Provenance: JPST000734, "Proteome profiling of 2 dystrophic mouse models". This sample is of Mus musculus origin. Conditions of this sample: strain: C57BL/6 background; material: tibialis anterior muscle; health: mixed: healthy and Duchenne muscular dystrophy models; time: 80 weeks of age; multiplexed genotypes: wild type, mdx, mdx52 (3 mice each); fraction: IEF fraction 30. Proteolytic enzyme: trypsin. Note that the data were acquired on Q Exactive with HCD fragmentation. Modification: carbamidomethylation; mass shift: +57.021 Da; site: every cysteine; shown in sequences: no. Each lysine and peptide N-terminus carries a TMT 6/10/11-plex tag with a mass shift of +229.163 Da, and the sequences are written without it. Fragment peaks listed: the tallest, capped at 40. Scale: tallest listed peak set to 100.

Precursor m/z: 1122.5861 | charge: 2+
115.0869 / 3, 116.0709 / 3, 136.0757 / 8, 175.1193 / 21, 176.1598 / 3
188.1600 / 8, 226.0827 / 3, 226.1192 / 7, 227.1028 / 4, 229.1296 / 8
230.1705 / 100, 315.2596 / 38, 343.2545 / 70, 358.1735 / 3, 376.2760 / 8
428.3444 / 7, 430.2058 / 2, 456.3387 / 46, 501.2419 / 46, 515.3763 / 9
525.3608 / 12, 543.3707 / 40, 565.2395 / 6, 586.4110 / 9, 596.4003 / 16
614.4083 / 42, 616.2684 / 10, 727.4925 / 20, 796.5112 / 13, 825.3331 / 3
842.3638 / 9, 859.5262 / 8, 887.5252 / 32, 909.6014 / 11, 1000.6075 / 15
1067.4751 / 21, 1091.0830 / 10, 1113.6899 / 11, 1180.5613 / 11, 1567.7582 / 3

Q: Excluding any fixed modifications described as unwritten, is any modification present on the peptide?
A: Yes, as follows: oxidation on M14.

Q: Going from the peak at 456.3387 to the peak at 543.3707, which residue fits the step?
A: For a gap of 87.0320, the match is serine (S), with residue mass 87.0320.

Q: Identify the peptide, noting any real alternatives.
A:
#1 LLSALCILPQPEDM(ox)NER, confident, 99%

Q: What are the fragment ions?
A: 175.12 (y1), 565.24 (y4), 343.25 (b1), 456.34 (b2), 543.37 (b3), 614.41 (b4), 727.49 (b5), 887.53 (b6), 1000.61 (b7), 1113.69 (b8), 501.24 (y4-CH4SO), 616.27 (y5-CH4SO), 842.36 (y7-CH4SO), 1067.48 (y9-CH4SO), 1180.56 (y10-CH4SO), 525.36 (b3-H2O), 596.40 (b4-H2O), 315.26 (a1), 428.34 (a2), 515.38 (a3), 586.41 (a4), 859.53 (a6), 226.12 (int PQ), 227.10 (int PE), 230.17 (tag ion)

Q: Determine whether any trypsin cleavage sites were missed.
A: No missed cleavages.

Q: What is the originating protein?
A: Protein diaphanous homolog 1 (Diaph1, O08808), residues 253 to 269.

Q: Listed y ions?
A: y1 and y4.

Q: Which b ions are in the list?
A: b1, b2, b3, b4, b5, b6, b7 and b8.